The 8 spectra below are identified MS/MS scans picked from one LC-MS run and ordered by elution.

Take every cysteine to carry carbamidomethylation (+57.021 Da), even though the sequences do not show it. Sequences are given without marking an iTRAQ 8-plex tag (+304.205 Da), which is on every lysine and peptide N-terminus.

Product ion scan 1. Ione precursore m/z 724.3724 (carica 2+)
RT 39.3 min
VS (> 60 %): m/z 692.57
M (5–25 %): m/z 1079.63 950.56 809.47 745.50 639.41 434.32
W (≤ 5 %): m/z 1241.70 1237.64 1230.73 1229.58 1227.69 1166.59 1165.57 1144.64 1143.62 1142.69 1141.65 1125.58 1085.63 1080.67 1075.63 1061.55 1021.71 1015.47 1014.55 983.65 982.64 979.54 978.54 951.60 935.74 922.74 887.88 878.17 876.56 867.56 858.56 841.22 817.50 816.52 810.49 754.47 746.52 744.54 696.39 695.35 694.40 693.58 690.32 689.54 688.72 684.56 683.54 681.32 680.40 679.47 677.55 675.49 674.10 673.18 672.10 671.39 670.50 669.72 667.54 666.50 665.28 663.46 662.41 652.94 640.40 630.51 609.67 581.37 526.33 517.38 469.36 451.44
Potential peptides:
1) EM(ox)IDIYSTR	probable
Mods: oxidation on M2; Backbone bonds with an ion: 4 of 8; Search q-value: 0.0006; From protein: 26S proteasome non-ATPase regulatory subunit 3 (Psmd3, A6HIT6); Observed mass: 1446.730 Da; Residues the ladder does not order: I5-R9
Annotated peaks: 639.41 = y5 | 809.47 = b4 | 434.32 = b1 | 640.40 = y5 M+1 | 754.47 = y6 | 867.56 = y7 | 810.49 = b4 M+1 | 694.40 = b3 | 1014.55 = y8 | 1015.47 = y8 M+1

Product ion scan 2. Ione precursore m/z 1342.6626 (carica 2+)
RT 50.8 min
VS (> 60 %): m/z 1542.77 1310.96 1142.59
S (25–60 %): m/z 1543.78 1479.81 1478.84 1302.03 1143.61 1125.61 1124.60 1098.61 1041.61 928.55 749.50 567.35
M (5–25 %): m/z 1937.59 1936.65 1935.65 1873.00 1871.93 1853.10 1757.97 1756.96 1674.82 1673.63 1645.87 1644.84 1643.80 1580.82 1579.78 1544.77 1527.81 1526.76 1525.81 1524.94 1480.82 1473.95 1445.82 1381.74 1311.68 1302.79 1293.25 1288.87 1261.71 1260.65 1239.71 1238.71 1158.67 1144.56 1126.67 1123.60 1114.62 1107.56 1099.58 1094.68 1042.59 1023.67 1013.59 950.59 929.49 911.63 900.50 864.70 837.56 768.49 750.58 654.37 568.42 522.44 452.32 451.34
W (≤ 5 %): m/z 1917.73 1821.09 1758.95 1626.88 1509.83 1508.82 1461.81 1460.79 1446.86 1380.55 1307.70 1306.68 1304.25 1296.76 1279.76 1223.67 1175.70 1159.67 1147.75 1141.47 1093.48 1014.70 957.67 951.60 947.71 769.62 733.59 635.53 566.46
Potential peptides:
1) FDSNCITPGTEFM(ox)DNLAK	secure
Mods: oxidation on M13; Backbone bonds with an ion: 14 of 17; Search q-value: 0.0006; From protein: 5'-3' exoribonuclease (Xrn2, A6K799); Observed mass: 2683.311 Da; Residues the ladder does not order: T10-E11, F12-D14
Annotated peaks: 1542.77 = y11 | 1142.59 = b7 | 1124.60 = b7-H2O | 1543.78 = y11 M+1 | 567.35 = b2 | 1041.61 = b6 | 749.50 = y4 | 1125.61 = b7-H2O M+1 | 1143.61 = b7 M+1 | 928.55 = b5 | 1643.80 = y12 | 1644.84 = y12 M+1 | 768.49 = b4 | 451.34 = y1 | 1042.59 = b6 M+1 | 1526.76 = b11 | 452.32 = b1 | 1013.59 = a6 | 929.49 = b5 M+1 | 750.58 = y4 M+1 | 900.50 = a5 | 1114.62 = a7 | 568.42 = b2 M+1 | 1445.82 = y10 | 522.44 = y2 | 1757.97 = y13 M+1 | 1527.81 = b11 M+1 | 654.37 = b3 | 1756.96 = y13 | 1158.67 = y7 | 635.53 = y3 | 1626.88 = y12-NH3 | 1508.82 = b11-H2O | 1446.86 = y10 M+1 | 769.62 = b4 M+1 | 1159.67 = y7 M+1 | 1296.76 = b9

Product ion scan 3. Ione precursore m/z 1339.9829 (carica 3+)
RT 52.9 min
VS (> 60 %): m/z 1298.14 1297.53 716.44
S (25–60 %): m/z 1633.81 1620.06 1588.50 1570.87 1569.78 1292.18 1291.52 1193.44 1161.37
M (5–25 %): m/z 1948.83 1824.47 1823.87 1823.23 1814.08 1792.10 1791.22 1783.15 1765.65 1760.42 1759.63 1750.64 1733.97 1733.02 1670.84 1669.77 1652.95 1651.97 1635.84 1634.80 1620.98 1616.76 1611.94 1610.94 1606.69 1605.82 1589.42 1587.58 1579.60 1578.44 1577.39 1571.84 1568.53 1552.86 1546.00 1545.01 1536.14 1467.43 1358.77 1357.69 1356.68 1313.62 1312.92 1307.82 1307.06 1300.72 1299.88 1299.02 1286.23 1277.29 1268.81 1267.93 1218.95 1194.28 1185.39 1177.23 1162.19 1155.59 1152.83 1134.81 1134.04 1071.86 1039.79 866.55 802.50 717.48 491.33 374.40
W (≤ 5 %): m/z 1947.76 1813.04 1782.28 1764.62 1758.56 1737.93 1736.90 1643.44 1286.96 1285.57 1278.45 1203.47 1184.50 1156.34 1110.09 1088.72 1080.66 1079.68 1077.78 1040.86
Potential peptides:
1) ADLM(ox)DRLQAALDNEAGGRPAM(ox)EPGNGSLDLGGDAAGR	probable
Mods: oxidation on M4 and oxidation on M21; Backbone bonds with an ion: 10 of 36; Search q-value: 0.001; From protein: Heterogeneous nuclear ribonucleoprotein U (Hnrnpu, Q6IMY8); Observed mass: 4016.927 Da; Residues the ladder does not order: A1-D2, L3-D5, R6-A10, L11-D12, N13-E22, P23-N25, G26-D29, L30-G31, A34-R37
Annotated peaks: 1298.14 = y27-H2O++ | 716.44 = y8 | 1193.44 = y25++ or b20++ | 1633.81 = b12 | 717.48 = y8 M+1 | 1634.80 = b12 M+1 | 1356.68 = y15 | 1651.97 = b29++ | 1823.23 = b33++ | 491.33 = b2 | 1307.06 = y27++ | 1765.65 = b32++ | 866.55 = b5 | 374.40 = y4 | 1616.76 = b12-NH3 | 1088.72 = y12 | 1736.90 = b31++ | 1764.62 = y35++

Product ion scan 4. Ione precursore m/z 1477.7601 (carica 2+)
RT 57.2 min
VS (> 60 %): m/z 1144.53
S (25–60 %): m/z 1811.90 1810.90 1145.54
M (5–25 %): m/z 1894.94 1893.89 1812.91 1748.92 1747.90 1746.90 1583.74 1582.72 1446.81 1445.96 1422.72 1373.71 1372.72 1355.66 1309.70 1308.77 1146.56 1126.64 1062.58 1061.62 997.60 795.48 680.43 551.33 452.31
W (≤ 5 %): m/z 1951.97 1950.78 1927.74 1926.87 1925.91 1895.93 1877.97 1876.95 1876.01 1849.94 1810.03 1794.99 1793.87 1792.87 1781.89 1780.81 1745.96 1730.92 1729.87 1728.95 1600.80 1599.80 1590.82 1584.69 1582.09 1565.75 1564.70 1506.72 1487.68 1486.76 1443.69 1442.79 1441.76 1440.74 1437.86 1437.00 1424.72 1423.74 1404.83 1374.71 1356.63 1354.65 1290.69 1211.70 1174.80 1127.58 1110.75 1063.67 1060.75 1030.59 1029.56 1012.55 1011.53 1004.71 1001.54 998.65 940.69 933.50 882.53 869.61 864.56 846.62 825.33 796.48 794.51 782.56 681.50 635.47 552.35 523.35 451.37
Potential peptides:
1) FVEDSFDPNINPTIGASFM(ox)TK	secure
Mods: oxidation on M19; Backbone bonds with an ion: 14 of 20; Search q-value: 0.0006; From protein: RAB22A, member RAS oncogene family (Predicted), isoform CRA_b (Rab22a, A0A9K3Y893); Observed mass: 2953.506 Da; Residues the ladder does not order: P8-N9, P12-T13, G15-A16, S17-M19, T20-K21
Annotated peaks: 1144.53 = b7 | 1810.90 = y14 | 1811.90 = y14 M+1 | 1145.54 = b7 M+1 | 795.48 = b4 | 1372.72 = y10 | 1582.72 = b11 | 1061.62 = y7 | 1583.74 = b11 M+1 | 1373.71 = y10 M+1 | 1893.89 = b14 | 1894.94 = b14 M+1 | 1126.64 = b7-H2O | 452.31 = b1 | 680.43 = b3 | 1062.58 = y7 M+1 | 551.33 = b2 | 1029.56 = b6 | 796.48 = b4 M+1 | 1011.53 = b6-H2O | 882.53 = b5 | 1876.01 = b14-H2O | 1486.76 = y11 | 933.50 = y5 | 1925.91 = y15 | 1792.87 = y14-H2O | 552.35 = y2 | 1487.68 = y11 M+1 | 1599.80 = y12 | 1127.58 = b7-H2O M+1 | 1780.81 = b13 | 681.50 = b3 M+1 | 1926.87 = y15 M+1 | 1012.55 = b6-H2O M+1 | 1781.89 = b13 M+1 | 1600.80 = y12 M+1 | 1030.59 = b6 M+1

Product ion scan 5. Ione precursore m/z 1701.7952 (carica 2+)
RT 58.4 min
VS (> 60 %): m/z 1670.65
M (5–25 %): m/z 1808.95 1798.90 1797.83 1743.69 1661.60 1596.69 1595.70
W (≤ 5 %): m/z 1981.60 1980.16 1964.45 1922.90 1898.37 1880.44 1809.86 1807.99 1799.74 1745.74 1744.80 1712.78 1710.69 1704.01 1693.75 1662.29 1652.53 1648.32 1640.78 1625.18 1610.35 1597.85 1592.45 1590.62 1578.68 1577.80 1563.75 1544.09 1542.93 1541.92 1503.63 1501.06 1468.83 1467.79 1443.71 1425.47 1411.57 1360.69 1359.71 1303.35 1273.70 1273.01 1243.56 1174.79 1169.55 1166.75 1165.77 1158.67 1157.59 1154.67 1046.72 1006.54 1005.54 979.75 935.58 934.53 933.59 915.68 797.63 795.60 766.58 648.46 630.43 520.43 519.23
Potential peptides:
1) VDEFPLCGHM(ox)VSDEYEQLSSEALEAAR	secure
Mods: oxidation on M10; Backbone bonds with an ion: 9 of 26; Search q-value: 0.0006; Observed mass: 3401.576 Da; Residues the ladder does not order: V1-D2, P5-L6, G8-V11, E14-L18, S19-R27
Annotated peaks: 1595.70 = y14 | 1797.83 = y16 | 1798.90 = y16 M+1 | 795.60 = b4 | 1157.59 = y11-NH3 | 648.46 = b3 | 1578.68 = y14-NH3 | 1807.99 = b13 | 1005.54 = b6 | 1158.67 = y11-NH3 M+1 | 519.23 = b2 | 1165.77 = b7 | 1710.69 = y15 | 1693.75 = y15-NH3 | 933.59 = y9 | 1166.75 = b7 M+1 | 1006.54 = b6 M+1 | 934.53 = y9 M+1

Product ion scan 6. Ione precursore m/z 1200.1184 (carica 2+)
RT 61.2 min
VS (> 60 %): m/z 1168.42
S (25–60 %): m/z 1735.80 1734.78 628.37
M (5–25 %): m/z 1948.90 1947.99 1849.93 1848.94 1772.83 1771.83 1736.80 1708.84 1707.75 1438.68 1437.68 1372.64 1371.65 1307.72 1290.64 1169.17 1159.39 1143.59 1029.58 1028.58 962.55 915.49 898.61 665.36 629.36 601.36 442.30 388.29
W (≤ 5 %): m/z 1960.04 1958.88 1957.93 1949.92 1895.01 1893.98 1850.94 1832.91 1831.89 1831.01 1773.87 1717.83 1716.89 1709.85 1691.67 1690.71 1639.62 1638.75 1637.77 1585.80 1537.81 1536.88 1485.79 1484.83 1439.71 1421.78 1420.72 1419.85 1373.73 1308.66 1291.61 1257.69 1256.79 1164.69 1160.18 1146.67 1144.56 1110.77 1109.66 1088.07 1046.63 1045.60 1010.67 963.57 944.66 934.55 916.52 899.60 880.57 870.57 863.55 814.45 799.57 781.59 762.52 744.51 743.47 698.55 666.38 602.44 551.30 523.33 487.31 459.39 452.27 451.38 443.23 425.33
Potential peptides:
1) M(ox)VNPTVFFDITADGEPLGR	secure
Mods: oxidation on M1; Backbone bonds with an ion: 14 of 18; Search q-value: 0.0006; Observed mass: 2398.222 Da; Residues the ladder does not order: G14-E15, P16-R19
Annotated peaks: 628.37 = y6 | 1734.78 = y16 | 1735.80 = y16 M+1 | 1028.58 = y10 | 1437.68 = y13 | 1771.83 = b13 | 1438.68 = y13 M+1 | 1848.94 = y17 | 1849.93 = y17 M+1 | 442.30 = y4 | 1772.83 = b13 M+1 | 1029.58 = y10 M+1 | 629.36 = y6 M+1 | 1371.65 = b9 | 665.36 = b3 | 1948.90 = y18 M+1 | 1143.59 = y11 | 1290.64 = y12 | 962.55 = b6 | 1947.99 = y18 | 1372.64 = b9 M+1 | 915.49 = y9 | 1957.93 = b15 | 452.27 = b1 | 1291.61 = y12 M+1 | 1536.88 = y14 | 1537.81 = y14 M+1 | 1958.88 = b15 M+1 | 1109.66 = b7 | 1420.72 = y13-NH3 | 1717.83 = y16-NH3 | 814.45 = y8 | 551.30 = b2 | 743.47 = y7 | 1637.77 = y15 | 916.52 = y9 M+1 | 1484.83 = b10 | 1144.56 = y11 M+1 | 1716.89 = y16-H2O | 1638.75 = y15 M+1 | 944.66 = b6-H2O | 666.38 = b3 M+1 | 443.23 = y4 M+1 | 1110.77 = b7 M+1 | 1831.01 = y17-H2O | 1485.79 = b10 M+1 | 1421.78 = y13-NH3 M+1 | 963.57 = b6 M+1 | 523.33 = a2 | 1585.80 = b11

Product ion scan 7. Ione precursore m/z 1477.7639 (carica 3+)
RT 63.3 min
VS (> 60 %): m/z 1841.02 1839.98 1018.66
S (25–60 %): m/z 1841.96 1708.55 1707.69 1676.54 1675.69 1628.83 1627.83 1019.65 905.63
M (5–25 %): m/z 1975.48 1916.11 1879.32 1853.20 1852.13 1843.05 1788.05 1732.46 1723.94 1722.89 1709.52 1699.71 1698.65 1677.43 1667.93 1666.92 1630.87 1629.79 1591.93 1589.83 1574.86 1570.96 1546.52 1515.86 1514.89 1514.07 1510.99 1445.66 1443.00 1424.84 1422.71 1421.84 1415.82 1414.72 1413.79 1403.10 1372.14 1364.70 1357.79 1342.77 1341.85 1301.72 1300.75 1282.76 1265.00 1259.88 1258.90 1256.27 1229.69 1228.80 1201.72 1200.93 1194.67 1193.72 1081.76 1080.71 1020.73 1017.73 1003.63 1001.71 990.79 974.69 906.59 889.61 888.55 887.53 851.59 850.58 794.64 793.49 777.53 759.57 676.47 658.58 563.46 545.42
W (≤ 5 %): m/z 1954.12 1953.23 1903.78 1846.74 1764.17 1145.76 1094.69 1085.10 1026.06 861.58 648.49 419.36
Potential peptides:
1) NGSITQIPILTM(ox)PNDDITHPIPDLTGYITEGQIYVDR	secure
Mods: oxidation on M12; Backbone bonds with an ion: 19 of 36; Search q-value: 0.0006; From protein: V-type proton ATPase subunit B, brain isoform (Atp6v1b2, P62815); Observed mass: 4430.270 Da; Residues the ladder does not order: G2-S3, P8-I9, P13-D15, D16-I21, P22-D23, G26-Y27, T29-E30, Q32-R37
Annotated peaks: 1018.66 = b7 | 1839.98 = y16 | 1841.02 = y16 M+1 | 1627.83 = y14 | 905.63 = b6 | 1628.83 = y14 M+1 | 1019.65 = b7 M+1 | 1707.69 = y30++ | 1413.79 = y12 | 850.58 = y7 | 906.59 = b6 M+1 | 676.47 = b4 | 887.53 = b6-H2O | 1228.80 = b9 | 1001.71 = b7-NH3 | 1414.72 = y12 M+1 | 1341.85 = b10 | 1421.84 = y25++ | 777.53 = b5 | 1080.71 = y9 | 1589.83 = b12 | 1515.86 = y13 M+1 | 563.46 = b3 | 1403.10 = b23++ | 545.42 = b3-H2O | 759.57 = b5-H2O | 1514.89 = y13 | 851.59 = y7 M+1 | 1424.84 = b11-H2O | 1342.77 = b10 M+1 | 1443.00 = b11 | 1229.69 = b9 M+1 | 1081.76 = y9 M+1 | 1258.90 = y22++ | 793.49 = y6 | 1193.72 = y10 | 1916.11 = b15 | 1764.17 = y31++ | 419.36 = b1 | 1085.10 = y19-H2O++

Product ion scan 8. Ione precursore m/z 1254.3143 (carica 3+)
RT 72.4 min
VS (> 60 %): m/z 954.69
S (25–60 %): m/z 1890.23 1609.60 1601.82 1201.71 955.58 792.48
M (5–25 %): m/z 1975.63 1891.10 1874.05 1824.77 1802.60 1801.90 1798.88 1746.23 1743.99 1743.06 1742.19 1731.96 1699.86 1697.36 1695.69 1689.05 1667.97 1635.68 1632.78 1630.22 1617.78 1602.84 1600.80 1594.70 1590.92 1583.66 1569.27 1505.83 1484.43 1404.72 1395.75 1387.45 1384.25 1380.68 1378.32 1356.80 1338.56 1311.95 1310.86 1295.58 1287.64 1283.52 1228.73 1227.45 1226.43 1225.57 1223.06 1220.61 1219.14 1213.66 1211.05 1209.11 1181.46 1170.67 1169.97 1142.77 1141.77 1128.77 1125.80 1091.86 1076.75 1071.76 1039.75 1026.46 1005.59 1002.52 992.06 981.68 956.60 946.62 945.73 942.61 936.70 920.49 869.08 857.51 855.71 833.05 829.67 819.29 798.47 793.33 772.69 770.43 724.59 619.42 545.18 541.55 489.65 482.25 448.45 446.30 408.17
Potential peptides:
1) AATAPLLEAVDNLSAFASNPEFSSVPAQISPEGR	probable
Mods: only the fixed ones; Backbone bonds with an ion: 12 of 33; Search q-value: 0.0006; Observed mass: 3759.921 Da; Residues the ladder does not order: A1-A4, P5-L6, V10-L13, S14-A15, F16-A17, S18-N19, P20-V25, A27-I29, S30-R34
Annotated peaks: 954.69 = y9 | 955.58 = y9 M+1 | 792.48 = b13++ | 1801.90 = y17 | 1742.19 = b15 | 1600.80 = y15 | 1404.72 = b25++ | 1743.06 = b15 M+1 | 857.51 = y8 | 1071.76 = b8 | 619.42 = b4 | 829.67 = b6 | 1142.77 = b9 | 942.61 = b7 | 545.18 = y5

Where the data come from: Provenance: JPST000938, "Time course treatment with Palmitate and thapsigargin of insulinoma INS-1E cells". Organism(s): Rattus rattus. Enzymatic digestion was performed using trypsin. Acquisition details: instrument LTQ Orbitrap Velos, fragmentation CID. MS2 resolution: low (0.5 m/z tolerance).